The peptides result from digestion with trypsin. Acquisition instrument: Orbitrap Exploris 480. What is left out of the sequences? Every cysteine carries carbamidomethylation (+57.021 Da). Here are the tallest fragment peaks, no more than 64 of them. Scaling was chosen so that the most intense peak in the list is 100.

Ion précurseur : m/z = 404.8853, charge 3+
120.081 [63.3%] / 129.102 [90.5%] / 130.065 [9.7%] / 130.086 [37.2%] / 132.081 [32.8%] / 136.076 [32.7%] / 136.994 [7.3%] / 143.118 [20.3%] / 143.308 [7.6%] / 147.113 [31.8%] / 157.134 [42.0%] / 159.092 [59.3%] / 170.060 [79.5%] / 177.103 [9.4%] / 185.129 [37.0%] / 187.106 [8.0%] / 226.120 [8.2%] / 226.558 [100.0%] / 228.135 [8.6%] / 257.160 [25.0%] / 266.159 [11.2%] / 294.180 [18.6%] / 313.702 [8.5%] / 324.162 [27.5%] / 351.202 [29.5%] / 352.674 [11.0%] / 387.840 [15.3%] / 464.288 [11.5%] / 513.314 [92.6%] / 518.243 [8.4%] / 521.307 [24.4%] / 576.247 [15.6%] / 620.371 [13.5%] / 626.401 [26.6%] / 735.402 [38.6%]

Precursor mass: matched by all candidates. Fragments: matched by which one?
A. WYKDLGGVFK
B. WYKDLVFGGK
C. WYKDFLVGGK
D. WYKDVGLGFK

The answer is D.

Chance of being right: 99%
Explained peaks:
imm(F): 120.081
y1-H2O: 129.102
y1-NH3: 130.086
imm(Y): 136.076
y1: 147.113
imm(W): 159.092
int. GLG: 228.135
y2: 294.180
y3: 351.202
y4: 464.288
y5: 521.307
b4-NH3: 576.247
y6: 620.371
y7: 735.402